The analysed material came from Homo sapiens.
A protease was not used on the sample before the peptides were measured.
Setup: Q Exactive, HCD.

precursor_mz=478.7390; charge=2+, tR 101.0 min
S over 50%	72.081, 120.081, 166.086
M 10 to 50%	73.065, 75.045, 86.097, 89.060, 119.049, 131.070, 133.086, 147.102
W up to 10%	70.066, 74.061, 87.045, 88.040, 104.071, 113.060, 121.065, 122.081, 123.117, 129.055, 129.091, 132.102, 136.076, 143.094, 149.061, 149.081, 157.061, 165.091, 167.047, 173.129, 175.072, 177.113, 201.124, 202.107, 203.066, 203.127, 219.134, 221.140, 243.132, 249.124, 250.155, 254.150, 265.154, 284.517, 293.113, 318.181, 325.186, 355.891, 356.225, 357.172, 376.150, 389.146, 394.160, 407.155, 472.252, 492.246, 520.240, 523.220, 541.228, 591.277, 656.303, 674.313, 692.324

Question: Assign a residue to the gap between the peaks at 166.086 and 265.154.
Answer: For a gap of 99.068, the match is valine (V), with residue mass 99.068.

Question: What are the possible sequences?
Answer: SDFGLATVF (99%)

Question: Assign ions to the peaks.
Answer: {"166.086": "y1", "265.154": "y2", "203.066": "b2", "407.155": "b4", "520.240": "b5", "591.277": "b6", "692.324": "b7", "389.146": "b4-H2O", "674.313": "b7-H2O", "175.072": "a2", "492.246": "a5", "173.129": "int TV-CO", "201.124": "int TV", "318.181": "int FGL", "72.081": "imm V", "74.061": "imm T", "86.097": "imm L/I", "88.040": "imm D", "120.081": "imm F"}

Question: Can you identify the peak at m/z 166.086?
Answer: For m/z 166.086, the assignment is y1: the last residue (F), charge 1+.